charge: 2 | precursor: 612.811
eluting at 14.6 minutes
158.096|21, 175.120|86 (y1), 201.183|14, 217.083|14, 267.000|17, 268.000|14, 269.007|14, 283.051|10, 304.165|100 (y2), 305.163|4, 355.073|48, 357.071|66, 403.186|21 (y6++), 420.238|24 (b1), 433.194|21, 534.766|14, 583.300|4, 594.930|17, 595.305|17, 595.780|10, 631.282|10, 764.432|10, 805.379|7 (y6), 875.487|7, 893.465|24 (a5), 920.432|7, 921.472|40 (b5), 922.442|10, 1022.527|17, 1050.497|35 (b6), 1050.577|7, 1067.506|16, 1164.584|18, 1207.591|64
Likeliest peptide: (itraq8)-DRSEEER, medium
Measured neutral mass: 1223.607 Da

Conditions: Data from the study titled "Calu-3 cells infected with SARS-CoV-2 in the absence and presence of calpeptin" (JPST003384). organism=Homo sapiens. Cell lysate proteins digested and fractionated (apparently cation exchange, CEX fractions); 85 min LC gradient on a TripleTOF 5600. Sample details: strain: Calu-3; material: cells. The peptides result from digestion with trypsin. Instrument | TripleTOF 5600.